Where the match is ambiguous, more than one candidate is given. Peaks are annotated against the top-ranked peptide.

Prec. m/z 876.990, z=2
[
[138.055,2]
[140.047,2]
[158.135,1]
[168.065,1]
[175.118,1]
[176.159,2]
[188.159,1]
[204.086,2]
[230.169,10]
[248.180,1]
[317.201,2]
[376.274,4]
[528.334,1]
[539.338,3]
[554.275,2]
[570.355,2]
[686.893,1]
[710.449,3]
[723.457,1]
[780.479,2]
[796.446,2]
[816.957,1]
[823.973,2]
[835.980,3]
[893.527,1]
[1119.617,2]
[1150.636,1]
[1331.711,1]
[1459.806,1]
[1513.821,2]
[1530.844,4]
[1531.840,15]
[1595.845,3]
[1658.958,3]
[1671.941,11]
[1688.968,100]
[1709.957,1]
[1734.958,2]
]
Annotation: 376.274 -> y1 +K[TMT6plex] | 539.338 -> y2 +Y | 723.457 -> y4 +AI | 317.201 -> b1 +[TMT6plex]-S | 570.355 -> b3 +PR | 796.446 -> b5 +PE | 893.527 -> y6-CH4SO | 1119.617 -> y8-CH4SO | 1150.636 -> b9-CH4SO | 230.169 -> cleaved tag
Putative IDs:
  [TMT6plex]-SPRPESM[Oxidation]AIYK[TMT6plex] 90%
Modified residues: a TMT 6/10/11-plex tag on the N-terminus, oxidation on M7 and a TMT 6/10/11-plex tag on K11
Chemical formula: C72[13C]8H131N17[15N]2O22S
Calculated mass: 1751.9646 Da
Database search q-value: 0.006
Residues whose order the peaks leave open: P2-R3, P4-E5, S6-M7, A8-I9

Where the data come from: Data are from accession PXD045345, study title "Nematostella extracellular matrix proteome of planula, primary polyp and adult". Sample: Nematostella vectensis. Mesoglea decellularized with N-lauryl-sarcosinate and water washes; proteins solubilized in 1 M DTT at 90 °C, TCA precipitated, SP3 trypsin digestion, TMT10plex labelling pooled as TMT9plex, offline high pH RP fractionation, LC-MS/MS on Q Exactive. Sample conditions: material: decellularized mesoglea (extracellular matrix). Proteolysis: trypsin. Instrument used: Q Exactive.